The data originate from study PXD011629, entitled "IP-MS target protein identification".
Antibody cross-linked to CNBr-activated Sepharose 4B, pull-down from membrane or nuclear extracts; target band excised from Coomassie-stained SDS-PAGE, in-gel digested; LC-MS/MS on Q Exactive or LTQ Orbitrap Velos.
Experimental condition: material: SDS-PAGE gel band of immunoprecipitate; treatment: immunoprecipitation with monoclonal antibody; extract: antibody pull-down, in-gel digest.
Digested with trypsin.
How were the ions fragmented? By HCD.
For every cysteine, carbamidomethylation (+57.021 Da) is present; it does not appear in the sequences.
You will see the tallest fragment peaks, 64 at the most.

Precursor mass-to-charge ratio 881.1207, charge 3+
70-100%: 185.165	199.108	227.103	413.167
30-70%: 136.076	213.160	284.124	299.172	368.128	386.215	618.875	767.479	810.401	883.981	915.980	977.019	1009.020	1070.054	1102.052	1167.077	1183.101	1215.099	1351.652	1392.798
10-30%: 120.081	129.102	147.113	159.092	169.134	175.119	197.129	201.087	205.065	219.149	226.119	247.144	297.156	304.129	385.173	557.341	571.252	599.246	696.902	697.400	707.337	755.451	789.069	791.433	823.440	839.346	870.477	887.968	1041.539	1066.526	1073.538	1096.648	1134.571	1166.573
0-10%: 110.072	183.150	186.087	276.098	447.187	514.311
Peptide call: IVPEGEWGQFM(+15.99)DALREPLPATLR
Confidence: 99%
Modified residues: oxidation on M11; Elemental formula: C119H185N31O35S; Calculated monoisotopic mass: 2640.3370 Da; Error: +1.2 ppm; Matched intensity: 53%; Backbone bonds with an ion: 11 of 22; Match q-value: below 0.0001; Species: Homo sapiens; Order taken from the database: I1-V2, G8-Q9, F10-D12, A13-E16, P17-L18, P19-L22
Ions assigned:
175.119: y1
557.341: y5
767.479: y7
618.875: y11^2
823.440: y14^2
915.980: y16^2
1009.020: y17^2
1073.538: y18^2
1102.052: y19^2
1166.573: y20^2
1215.099: y21^2
810.401: y21^3
213.160: b2
883.981: y16-64^2
977.019: y17-64^2
1041.539: y18-64^2
1070.054: y19-64^2
1134.571: y20-64^2
1183.101: y21-64^2
185.165: a2
284.124: internal-PEG
413.167: internal-PEGE
599.246: internal-PEGEW
120.081: immonium F
159.092: immonium W
1167.077: y20^2 M+1